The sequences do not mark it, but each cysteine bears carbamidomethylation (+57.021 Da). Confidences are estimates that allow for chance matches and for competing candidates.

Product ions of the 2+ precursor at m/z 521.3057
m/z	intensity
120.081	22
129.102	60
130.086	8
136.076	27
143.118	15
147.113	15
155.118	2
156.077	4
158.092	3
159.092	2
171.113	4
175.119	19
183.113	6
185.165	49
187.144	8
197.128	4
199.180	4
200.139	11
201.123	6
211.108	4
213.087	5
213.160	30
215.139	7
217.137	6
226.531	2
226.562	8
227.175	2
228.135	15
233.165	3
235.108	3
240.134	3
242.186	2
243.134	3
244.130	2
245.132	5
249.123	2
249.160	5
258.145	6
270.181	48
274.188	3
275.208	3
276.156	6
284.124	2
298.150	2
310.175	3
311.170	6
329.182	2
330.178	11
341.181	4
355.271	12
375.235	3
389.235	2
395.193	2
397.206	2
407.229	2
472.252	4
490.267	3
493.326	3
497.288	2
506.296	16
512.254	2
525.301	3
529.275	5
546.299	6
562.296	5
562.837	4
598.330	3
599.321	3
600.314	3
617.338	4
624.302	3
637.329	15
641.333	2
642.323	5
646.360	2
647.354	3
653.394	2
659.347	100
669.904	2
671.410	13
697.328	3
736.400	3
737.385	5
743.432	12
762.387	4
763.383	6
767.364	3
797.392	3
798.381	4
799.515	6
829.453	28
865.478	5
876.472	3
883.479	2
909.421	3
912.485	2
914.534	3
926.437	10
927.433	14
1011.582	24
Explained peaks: [(175.12, "y1 +R"), (562.30, "y6"), (659.35, "y7 +P"), (330.18, "y7(2+)"), (829.45, "y9 +GI"), (213.16, "b2 +LV"), (270.18, "b3 +G"), (158.09, "y1-17"), (641.33, "y7-18"), (642.32, "y7-17"), (185.17, "a2"), (242.19, "a3")]
Suggested sequence: LVGIPGTSAAR, probability 0.98
Modified residues: none
Monoisotopic mass: 1040.5978 Da
Share of listed intensity explained: 36%
Bonds covered: 5 of 10
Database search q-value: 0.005
From protein: Monosaccharide ABC transporter substrate-binding protein, CUT2 family (Ferpe_0154, H9U9W4)
Specificity: one end was not made by the enzyme
Residues the ladder does not order: L1-V2, G6-A10

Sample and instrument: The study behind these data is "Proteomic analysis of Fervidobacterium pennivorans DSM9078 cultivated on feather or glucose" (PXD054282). Species: Fervidobacterium pennivorans DSM 9078. Sample conditions: strain: DSM 9078; genome: CP003260. The protease used was trypsin. Mass spectrometer used: Orbitrap Exploris 480.